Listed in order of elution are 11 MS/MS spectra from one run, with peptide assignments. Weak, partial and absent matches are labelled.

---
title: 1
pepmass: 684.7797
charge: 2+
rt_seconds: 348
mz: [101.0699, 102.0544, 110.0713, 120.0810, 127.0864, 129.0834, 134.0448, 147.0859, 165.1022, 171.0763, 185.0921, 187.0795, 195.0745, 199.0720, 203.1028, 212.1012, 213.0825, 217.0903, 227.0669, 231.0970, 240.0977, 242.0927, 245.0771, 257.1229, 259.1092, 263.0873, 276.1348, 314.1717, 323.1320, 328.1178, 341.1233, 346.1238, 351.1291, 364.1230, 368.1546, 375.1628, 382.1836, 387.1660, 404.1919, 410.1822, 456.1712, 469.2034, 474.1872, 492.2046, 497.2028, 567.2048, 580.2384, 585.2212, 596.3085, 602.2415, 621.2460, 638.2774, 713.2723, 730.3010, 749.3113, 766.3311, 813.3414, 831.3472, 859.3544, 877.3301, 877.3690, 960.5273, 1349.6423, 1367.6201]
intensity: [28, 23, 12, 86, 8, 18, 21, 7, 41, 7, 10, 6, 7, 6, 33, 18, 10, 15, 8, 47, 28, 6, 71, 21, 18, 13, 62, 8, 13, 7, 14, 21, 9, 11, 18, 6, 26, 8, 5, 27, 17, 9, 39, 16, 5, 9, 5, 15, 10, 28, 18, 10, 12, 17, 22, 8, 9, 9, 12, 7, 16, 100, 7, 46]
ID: FQSEEQQQTED
Chance of being right: 0.99
Competing matches: nothing close
Modifications: none; Calculated mass: 1367.5477 Da; Bond coverage: 7 of 10; Observed mass: 1367.545 Da; Peptide ends: one end was not made by the enzyme; Stretches of unproven order: F1-Q2, S3-E4, Q8-T9
Peak identities:
m/z 120.0810: F immonium
m/z 245.0771: y2-H2O
m/z 276.1348: b2
m/z 474.1872: y4-H2O
m/z 602.2415: y5-H2O
m/z 101.0699: Q immonium
m/z 102.0544: E immonium
m/z 749.3113: b6
m/z 346.1238: y3-H2O
m/z 134.0448: y1
m/z 621.2460: b5
m/z 259.1092: b2-NH3
m/z 730.3010: y6-H2O
m/z 492.2046: b4
m/z 877.3690: b7
m/z 263.0873: y2
m/z 859.3544: b7-H2O

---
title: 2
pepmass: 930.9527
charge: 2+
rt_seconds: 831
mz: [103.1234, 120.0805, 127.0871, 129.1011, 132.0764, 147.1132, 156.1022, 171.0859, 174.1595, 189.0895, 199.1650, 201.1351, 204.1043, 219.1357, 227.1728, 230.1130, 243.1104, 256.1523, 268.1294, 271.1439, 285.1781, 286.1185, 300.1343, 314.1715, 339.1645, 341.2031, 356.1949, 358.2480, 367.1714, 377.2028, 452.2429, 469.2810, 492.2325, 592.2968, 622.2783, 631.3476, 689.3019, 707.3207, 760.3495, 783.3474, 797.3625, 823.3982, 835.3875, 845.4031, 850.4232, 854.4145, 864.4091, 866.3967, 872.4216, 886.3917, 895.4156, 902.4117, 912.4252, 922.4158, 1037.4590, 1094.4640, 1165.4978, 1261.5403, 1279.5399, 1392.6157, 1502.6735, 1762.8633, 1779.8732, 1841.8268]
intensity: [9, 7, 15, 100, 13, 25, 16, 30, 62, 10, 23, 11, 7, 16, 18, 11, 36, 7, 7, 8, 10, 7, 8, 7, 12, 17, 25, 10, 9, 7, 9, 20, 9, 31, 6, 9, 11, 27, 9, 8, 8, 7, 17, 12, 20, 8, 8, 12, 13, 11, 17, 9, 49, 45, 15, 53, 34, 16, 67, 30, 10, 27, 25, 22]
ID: ILNQLNAGDSGAN(+0.98)TNTEK
Chance of being right: 0.75
Competing matches: ILNQLNAGDSGANTN(+0.98)TEK (confidence 0.20)
These differ only in where the modification sits.
Observed mass: 1859.891 Da
Peak identities (best match):
m/z 129.1011: y1-H2O
m/z 1279.5399: y13
m/z 1094.4640: y11
m/z 922.4158: y9
m/z 243.1104: internal NAG
m/z 1165.4978: y12
m/z 592.2968: y5
m/z 1392.6157: y14
m/z 707.3207: y6
m/z 356.1949: internal LNQ
m/z 147.1132: y1
m/z 469.2810: b4
m/z 227.1728: b2
m/z 835.3875: y8
m/z 1261.5403: y13-H2O
m/z 689.3019: y6-H2O
m/z 1502.6735: y15-H2O
m/z 760.3495: y7-H2O
m/z 452.2429: b4-NH3
m/z 377.2028: y3

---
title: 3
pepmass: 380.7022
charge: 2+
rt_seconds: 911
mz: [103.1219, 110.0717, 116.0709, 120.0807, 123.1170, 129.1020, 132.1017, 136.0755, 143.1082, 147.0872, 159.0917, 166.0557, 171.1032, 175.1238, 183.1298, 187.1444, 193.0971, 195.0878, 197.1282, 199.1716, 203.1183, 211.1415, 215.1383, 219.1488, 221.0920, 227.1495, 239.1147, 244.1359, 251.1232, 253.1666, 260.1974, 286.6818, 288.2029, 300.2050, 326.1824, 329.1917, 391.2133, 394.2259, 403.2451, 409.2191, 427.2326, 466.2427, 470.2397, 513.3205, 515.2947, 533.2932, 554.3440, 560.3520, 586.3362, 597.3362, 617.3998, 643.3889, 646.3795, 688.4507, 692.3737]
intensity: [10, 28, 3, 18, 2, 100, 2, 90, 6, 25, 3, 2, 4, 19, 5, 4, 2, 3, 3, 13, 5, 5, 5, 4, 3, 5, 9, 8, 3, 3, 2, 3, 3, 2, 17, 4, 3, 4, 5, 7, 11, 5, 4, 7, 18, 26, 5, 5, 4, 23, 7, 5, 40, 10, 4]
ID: YGITHGL
Chance of being right: 0.75
Competing matches: nothing close
Observed mass: 759.390 Da
Peak identities:
m/z 136.0755: Y immonium
m/z 110.0717: H immonium
m/z 597.3362: y6
m/z 326.1824: y3
m/z 427.2326: y4
m/z 409.2191: y4-H2O
m/z 221.0920: b2
m/z 132.1017: y1
m/z 193.0971: a2

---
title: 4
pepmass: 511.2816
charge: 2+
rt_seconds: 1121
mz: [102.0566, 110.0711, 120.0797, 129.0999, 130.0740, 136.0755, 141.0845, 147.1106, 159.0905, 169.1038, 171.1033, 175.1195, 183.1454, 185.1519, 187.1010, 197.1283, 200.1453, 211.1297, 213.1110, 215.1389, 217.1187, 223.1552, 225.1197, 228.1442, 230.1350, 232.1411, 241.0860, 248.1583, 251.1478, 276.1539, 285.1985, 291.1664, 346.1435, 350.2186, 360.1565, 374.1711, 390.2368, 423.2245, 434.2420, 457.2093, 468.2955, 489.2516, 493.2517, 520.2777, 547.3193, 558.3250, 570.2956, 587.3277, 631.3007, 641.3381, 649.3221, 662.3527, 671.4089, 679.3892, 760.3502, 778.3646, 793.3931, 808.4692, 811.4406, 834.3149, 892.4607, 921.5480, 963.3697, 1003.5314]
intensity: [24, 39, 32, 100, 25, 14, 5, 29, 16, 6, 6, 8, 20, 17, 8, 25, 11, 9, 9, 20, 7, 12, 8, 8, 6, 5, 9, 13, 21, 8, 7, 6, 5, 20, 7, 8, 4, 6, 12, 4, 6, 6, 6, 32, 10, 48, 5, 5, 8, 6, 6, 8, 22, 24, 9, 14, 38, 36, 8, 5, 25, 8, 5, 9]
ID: KVMDIWTK with an M+1 precursor
Chance of being right: 0.99
Competing matches: nothing close
Modifications: none; Calculated mass: 1019.5474 Da; Bond coverage: 7 of 7; Observed mass: 1020.549 Da (M+1 peak); Stretches of unproven order: none
Peak identities:
m/z 793.3931: y6
m/z 147.1106: y1
m/z 892.4607: y7
m/z 159.0905: W immonium
m/z 248.1583: y2
m/z 434.2420: y3
m/z 547.3193: y4
m/z 662.3527: y5
m/z 587.3277: b5
m/z 570.2956: b5-NH3
m/z 457.2093: b4-NH3

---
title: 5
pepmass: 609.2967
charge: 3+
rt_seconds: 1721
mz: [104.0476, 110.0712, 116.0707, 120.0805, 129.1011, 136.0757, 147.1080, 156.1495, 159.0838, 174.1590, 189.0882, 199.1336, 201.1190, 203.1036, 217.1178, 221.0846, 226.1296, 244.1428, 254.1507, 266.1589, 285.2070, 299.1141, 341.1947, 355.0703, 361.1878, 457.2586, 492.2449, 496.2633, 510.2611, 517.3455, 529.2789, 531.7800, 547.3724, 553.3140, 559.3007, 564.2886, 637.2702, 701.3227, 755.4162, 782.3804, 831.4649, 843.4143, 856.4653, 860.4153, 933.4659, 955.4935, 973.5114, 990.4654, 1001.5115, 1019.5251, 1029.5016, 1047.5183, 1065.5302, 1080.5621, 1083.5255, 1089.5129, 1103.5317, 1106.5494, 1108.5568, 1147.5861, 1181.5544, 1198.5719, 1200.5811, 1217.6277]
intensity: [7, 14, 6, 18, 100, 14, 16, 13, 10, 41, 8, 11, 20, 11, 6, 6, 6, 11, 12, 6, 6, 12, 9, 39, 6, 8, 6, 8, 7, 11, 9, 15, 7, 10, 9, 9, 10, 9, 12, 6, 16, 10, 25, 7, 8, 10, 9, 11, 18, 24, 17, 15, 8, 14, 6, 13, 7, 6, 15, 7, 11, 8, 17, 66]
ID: ASIMGMSQYTTASHIAR with an M+1 precursor
Chance of being right: 0.80
Competing matches: nothing close
Observed mass: 1824.868 Da (M+1 peak)
Peak identities:
m/z 856.4653: y8
m/z 1019.5251: y9
m/z 1001.5115: y9-H2O
m/z 136.0757: Y immonium
m/z 110.0712: H immonium
m/z 254.1507: b3-H2O
m/z 755.4162: y7
m/z 1147.5861: y10
m/z 510.2611: y9++

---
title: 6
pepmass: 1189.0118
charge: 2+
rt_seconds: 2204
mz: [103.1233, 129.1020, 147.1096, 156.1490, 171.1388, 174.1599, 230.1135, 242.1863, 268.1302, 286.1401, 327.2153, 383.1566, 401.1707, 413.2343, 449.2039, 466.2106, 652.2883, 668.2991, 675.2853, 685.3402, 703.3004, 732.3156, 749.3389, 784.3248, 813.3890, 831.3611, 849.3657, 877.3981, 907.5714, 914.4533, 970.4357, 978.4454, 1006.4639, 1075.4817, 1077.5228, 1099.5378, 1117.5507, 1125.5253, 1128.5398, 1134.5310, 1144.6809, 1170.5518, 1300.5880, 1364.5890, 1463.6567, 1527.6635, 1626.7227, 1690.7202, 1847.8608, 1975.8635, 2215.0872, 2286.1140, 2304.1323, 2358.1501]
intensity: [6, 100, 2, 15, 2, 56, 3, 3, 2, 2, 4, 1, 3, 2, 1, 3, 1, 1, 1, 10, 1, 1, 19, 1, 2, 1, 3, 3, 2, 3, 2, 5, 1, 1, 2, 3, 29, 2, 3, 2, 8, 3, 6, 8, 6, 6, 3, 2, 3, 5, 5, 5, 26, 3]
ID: VGEDPSTYYGDDVTQPWGSM(+15.99)R with an M+1 precursor
Chance of being right: 0.98
Competing matches: nothing close
Modifications: oxidation on M20; Calculated mass: 2375.0012 Da; Bond coverage: 11 of 20; Observed mass: 2376.009 Da (M+1 peak); Stretches of unproven order: V1-E3, P5-T7, G10-D12, G18-R21
Peak identities:
m/z 129.1020: a2
m/z 749.3389: y6
m/z 685.3402: y6-CH4SO
m/z 1364.5890: y12
m/z 1300.5880: y12-CH4SO
m/z 1463.6567: y13-CH4SO
m/z 1527.6635: y13
m/z 978.4454: y8
m/z 1975.8635: y17
m/z 914.4533: y8-CH4SO
m/z 849.3657: b8
m/z 877.3981: y7
m/z 401.1707: b4
m/z 1626.7227: y14-CH4SO
m/z 466.2106: y4
m/z 230.1135: internal TQ
m/z 1128.5398: y10-CH4SO
m/z 1077.5228: y9
m/z 1690.7202: y14
m/z 286.1401: b3
m/z 268.1302: b3-H2O
m/z 449.2039: internal PSTY
m/z 831.3611: b8-H2O
m/z 668.2991: b7-H2O
m/z 732.3156: y6-NH3
m/z 383.1566: b4-H2O
m/z 652.2883: y5

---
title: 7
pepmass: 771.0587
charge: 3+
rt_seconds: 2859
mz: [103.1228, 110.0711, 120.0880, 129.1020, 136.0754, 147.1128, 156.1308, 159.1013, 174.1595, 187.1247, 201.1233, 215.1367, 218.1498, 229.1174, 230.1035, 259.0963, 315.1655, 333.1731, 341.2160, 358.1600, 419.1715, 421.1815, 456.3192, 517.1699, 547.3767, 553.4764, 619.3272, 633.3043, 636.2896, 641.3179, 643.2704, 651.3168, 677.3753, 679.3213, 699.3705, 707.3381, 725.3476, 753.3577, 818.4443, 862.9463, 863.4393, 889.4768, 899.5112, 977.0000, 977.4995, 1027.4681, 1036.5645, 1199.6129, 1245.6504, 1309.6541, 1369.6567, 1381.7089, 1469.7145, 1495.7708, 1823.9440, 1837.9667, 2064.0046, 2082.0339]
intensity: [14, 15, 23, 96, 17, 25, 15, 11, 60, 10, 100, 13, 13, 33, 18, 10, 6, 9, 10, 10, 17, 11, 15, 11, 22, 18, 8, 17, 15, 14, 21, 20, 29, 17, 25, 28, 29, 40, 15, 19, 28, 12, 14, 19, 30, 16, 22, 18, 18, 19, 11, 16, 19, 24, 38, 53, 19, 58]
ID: DLEEVNDLHSLDKDLLQDAK with an M+1 precursor
Chance of being right: 0.90
Competing matches: nothing close
Modifications: none; Calculated mass: 2309.1387 Da; Bond coverage: 8 of 19; Observed mass: 2310.154 Da (M+1 peak); Stretches of unproven order: D1-L2, N6-L11, D12-Q17
Peak identities:
m/z 201.1233: a2
m/z 129.1020: y1-H2O
m/z 2082.0339: y18
m/z 1823.9440: y16
m/z 229.1174: b2
m/z 977.4995: y17++ isotope
m/z 147.1128: y1
m/z 977.0000: y17++
m/z 2064.0046: y18-H2O
m/z 862.9463: y15++
m/z 633.3043: b11++
m/z 110.0711: H immonium
m/z 218.1498: y2
m/z 358.1600: b3
m/z 333.1731: y3
m/z 315.1655: y3-H2O

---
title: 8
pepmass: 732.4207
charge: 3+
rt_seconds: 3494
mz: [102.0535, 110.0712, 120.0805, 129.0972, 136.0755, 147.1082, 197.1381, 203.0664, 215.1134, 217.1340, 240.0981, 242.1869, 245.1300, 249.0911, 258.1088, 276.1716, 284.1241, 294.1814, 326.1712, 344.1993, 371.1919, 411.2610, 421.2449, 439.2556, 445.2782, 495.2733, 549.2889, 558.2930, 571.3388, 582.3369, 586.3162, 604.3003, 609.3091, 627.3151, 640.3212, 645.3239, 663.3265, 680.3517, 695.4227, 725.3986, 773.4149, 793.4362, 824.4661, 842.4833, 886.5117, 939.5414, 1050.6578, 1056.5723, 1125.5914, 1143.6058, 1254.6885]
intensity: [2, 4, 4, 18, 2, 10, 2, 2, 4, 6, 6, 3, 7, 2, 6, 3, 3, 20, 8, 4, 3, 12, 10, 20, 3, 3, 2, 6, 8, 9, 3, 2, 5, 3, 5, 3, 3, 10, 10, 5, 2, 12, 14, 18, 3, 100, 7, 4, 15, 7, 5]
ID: EQLKPFVVDSIPFLHNAIK
Chance of being right: 0.90
Competing matches: nothing close
Modifications: none; Calculated mass: 2194.2150 Da; Bond coverage: 10 of 18; Observed mass: 2194.240 Da; Stretches of unproven order: E1-Q2, K4-V7, P12-F13, N16-K19
Peak identities:
m/z 939.5414: y8
m/z 842.4833: b7
m/z 1125.5914: b10-H2O
m/z 824.4661: b7-H2O
m/z 680.3517: internal PFLHNA
m/z 695.4227: y6
m/z 582.3369: y5
m/z 1143.6058: b10
m/z 245.1300: internal PF
m/z 258.1088: b2
m/z 217.1340: internal PF-CO
m/z 558.2930: internal PFVVD
m/z 240.0981: b2-H2O
m/z 725.3986: b6-H2O
m/z 1254.6885: y11
m/z 344.1993: internal PFV
m/z 1056.5723: b9
m/z 120.0805: F immonium
m/z 110.0712: H immonium
m/z 445.2782: y4
m/z 495.2733: internal PFLH
m/z 645.3239: internal PFVVDS
m/z 371.1919: b3
m/z 242.1869: y2-H2O
m/z 102.0535: a1
m/z 203.0664: internal DS

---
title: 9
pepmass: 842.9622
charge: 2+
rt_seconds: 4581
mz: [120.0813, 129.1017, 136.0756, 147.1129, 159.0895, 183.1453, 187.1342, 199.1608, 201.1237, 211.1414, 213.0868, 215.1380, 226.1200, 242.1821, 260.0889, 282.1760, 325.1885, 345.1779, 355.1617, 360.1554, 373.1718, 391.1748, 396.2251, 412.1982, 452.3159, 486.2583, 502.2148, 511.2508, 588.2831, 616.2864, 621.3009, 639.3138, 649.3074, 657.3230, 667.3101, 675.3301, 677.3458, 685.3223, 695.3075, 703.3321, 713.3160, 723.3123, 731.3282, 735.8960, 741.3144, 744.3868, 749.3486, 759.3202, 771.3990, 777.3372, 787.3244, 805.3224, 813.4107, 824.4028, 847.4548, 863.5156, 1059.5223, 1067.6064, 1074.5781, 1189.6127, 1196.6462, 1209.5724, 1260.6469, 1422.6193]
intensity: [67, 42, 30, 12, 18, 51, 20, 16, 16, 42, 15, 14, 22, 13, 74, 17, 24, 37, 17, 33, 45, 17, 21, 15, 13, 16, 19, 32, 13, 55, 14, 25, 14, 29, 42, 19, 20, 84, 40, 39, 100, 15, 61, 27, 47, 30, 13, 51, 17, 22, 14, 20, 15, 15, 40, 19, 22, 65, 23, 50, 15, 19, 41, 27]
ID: TIPLAN(+0.98)GGLPIDDFLK
Chance of being right: 0.90
Competing matches: nothing close
Modifications: deamidation on N6; Calculated mass: 1683.9083 Da; Bond coverage: 6 of 15; Observed mass: 1683.910 Da; Stretches of unproven order: T1-I2, P3-L4, G7-L9, P10-L15
Peak identities:
m/z 120.0813: F immonium
m/z 1189.6127: y11
m/z 129.1017: y1-H2O
m/z 1260.6469: y12
m/z 847.4548: y7
m/z 735.8960: y14++
m/z 1074.5781: y10
m/z 215.1380: b2
m/z 147.1129: y1

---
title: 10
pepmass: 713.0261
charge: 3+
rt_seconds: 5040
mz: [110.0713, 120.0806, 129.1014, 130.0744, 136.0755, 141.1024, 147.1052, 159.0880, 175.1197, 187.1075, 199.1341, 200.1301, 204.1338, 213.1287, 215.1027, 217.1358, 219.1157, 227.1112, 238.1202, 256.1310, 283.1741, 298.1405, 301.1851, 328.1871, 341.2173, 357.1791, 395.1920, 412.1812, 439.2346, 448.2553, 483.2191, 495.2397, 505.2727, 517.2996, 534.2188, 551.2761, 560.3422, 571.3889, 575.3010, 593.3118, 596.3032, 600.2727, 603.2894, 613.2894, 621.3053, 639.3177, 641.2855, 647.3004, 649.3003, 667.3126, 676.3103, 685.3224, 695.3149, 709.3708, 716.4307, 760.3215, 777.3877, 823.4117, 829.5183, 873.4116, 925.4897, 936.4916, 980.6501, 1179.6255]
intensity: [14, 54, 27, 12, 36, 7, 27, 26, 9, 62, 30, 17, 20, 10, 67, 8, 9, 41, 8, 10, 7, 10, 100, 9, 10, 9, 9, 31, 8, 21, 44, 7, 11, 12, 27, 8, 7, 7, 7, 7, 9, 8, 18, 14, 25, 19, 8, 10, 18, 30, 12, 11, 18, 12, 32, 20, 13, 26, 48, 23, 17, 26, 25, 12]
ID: DVIPEPASYDILNNFFPGK with an M+1 precursor
Chance of being right: 0.90
Competing matches: nothing close
Modifications: none; Calculated mass: 2135.0575 Da; Bond coverage: 8 of 18; Observed mass: 2136.056 Da (M+1 peak); Stretches of unproven order: D1-V2, P4-I11, N14-F15, G18-K19
Peak identities:
m/z 301.1851: y3
m/z 215.1027: b2
m/z 187.1075: a2
m/z 120.0806: F immonium
m/z 136.0755: Y immonium
m/z 534.2188: internal PASYD
m/z 129.1014: y1-H2O
m/z 936.4916: y8
m/z 823.4117: y7
m/z 448.2553: y4
m/z 204.1338: y2
m/z 709.3708: y6
m/z 298.1405: internal EPA
m/z 256.1310: internal PAS
m/z 647.3004: internal PASYDI
m/z 341.2173: internal ILN
m/z 328.1871: b3
m/z 395.1920: internal PEPA
m/z 238.1202: internal PAS-H2O
m/z 283.1741: y3-H2O

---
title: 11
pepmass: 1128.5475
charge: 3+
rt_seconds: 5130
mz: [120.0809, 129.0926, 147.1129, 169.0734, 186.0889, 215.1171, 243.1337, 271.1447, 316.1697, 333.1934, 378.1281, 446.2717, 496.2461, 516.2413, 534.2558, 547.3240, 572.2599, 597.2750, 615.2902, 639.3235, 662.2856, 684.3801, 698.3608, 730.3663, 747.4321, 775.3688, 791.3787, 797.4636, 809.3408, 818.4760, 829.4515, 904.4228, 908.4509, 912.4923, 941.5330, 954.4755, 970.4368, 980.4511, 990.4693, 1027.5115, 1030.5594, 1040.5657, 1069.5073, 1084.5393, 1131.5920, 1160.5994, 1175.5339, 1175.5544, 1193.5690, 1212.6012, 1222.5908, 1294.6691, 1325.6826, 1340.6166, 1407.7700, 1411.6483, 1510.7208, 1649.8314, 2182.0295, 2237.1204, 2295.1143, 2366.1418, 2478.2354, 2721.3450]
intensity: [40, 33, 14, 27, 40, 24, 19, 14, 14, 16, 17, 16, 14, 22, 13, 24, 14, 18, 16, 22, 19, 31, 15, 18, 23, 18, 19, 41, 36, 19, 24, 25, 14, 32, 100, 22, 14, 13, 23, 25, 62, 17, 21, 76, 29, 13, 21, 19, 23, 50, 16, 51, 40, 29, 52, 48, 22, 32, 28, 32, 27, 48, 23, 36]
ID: GQFDDVLEIALSDFETNYLQGN(+0.98)DIHTLASR with an M+1 precursor
Chance of being right: 0.90
Competing matches: nothing close
Modifications: deamidation on N22; Calculated mass: 3381.6001 Da; Bond coverage: 17 of 29; Observed mass: 3382.621 Da (M+1 peak); Stretches of unproven order: G1-Q2, F3-V6, E8-I9, S12-D13, F14-Y18, A28-R30
Peak identities:
m/z 1084.5393: y10
m/z 1212.6012: y11
m/z 2366.1418: y21
m/z 797.4636: y7
m/z 186.0889: b2
m/z 1325.6826: y12
m/z 120.0809: F immonium
m/z 2721.3450: y24
m/z 912.4923: y8
m/z 684.3801: y6
m/z 2182.0295: y19
m/z 2295.1143: y20
m/z 1027.5115: y9
m/z 547.3240: y5
m/z 990.4693: y17++
m/z 662.2856: b6
m/z 775.3688: b7
m/z 378.1281: internal FDD
m/z 333.1934: y3
m/z 446.2717: y4
m/z 534.2558: y10-NH3++

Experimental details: enzyme=trypsin.